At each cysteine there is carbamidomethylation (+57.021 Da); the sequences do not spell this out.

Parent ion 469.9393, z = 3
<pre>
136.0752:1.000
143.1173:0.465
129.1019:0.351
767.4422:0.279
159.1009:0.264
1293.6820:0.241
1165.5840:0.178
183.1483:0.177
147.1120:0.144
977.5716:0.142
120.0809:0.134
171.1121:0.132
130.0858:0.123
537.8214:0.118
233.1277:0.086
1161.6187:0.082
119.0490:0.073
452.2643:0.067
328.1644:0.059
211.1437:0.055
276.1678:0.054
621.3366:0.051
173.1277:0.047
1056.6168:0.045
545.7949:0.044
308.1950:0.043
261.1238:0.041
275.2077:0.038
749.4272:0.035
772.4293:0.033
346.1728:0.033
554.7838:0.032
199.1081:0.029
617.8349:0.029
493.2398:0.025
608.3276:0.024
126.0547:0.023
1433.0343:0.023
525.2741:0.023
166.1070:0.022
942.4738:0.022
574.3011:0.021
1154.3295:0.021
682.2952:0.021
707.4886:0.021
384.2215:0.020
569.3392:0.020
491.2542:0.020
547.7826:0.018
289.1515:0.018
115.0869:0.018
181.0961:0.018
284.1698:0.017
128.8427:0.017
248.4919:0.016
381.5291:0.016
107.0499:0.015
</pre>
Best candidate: GLYPPIPTFFKK [99%]
Molecular formula: C72H106N14O15; Calculated mass: 1406.7962 Da; Mass error: -0.1 ppm; Explained intensity: 72%; Bond coverage: 7 of 11; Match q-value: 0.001; Source protein: Aldolase (DASC09_009870, A0AAV5QGD9); Measured neutral mass: 1406.796 Da; Termini: one end was not made by the enzyme
Identified fragments:
147.1120 y1
275.2077 y2
569.3392 y4
767.4422 y6
384.2215 y6++
977.5716 y8
537.8214 y9++
171.1121 b2
129.1019 y1-H2O
130.0858 y1-NH3
749.4272 y6-H2O
1056.6168 y9-H2O
143.1173 a2
181.0961 internal PT-H2O
183.1483 internal PI-CO
199.1081 internal PT
211.1437 internal PI
233.1277 internal YP-CO
261.1238 internal YP
276.1678 internal FK
308.1950 internal PPI
328.1644 internal PTF-H2O
346.1728 internal PTF
493.2398 internal PTFF
621.3366 internal PTFFK
120.0809 F immonium
136.0752 Y immonium

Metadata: The sample material stems from Saccharomycopsis capsularis. The sample: strain: CBS5638; material: cells; treatment: sporulation; time: 24 days; medium: YM agar. The protease used was trypsin. Which instrument? Q Exactive. The peak lists were processed by MaxQuant, which moves fragments of known charge to their 1+ m/z.